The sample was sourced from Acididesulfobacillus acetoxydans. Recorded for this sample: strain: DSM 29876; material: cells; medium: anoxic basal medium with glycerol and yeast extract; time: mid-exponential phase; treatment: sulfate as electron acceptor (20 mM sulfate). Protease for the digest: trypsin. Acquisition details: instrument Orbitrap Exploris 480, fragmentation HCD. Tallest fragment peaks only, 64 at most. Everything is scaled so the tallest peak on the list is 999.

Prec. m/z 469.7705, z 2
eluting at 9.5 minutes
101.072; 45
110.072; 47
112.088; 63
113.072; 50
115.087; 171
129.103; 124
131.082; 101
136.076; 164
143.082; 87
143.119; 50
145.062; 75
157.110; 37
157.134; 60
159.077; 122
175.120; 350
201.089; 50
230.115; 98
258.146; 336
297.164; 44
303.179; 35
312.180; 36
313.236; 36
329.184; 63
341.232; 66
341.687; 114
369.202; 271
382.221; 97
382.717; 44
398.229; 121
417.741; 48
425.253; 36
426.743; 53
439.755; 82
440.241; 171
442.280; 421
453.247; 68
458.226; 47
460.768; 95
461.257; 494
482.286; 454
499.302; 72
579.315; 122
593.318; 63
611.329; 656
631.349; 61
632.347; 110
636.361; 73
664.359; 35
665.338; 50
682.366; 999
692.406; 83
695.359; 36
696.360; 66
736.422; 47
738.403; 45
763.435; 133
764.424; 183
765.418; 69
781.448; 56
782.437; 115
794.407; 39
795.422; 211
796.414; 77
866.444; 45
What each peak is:
- immonium Q, 101.072
- immonium H, 110.072
- immonium R-NH3, 112.088
- a2, 131.082
- y1-H2O, 157.110
- b2, 159.077
- y1, 175.120
- b3, 230.115
- y2, 303.179
- int(AIR), 341.232
- y6-NH3^2+, 382.221
- b7^2+, 382.717
- y7-NH3^2+, 417.741
- y3, 440.241
- p-H2O^2+, 460.768
- p-NH3^2+, 461.257
- b5, 499.302
- y4-NH3, 579.315
- b6, 636.361
- y5-NH3, 692.406
- a7, 736.422
- y6-NH3, 763.435
- b7, 764.424
First choice: SAAIRHQR
Confidence: 95%
Close rivals: none close
Modifications: none
Mass error: +6.2 ppm
Cleavages seen: 5 of 7
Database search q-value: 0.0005
Protein match: Creatinase/Aminopeptidase P/Spt16, N-terminal (DEACI_0686, A0A8S0XV61)
Measured neutral mass: 937.526 Da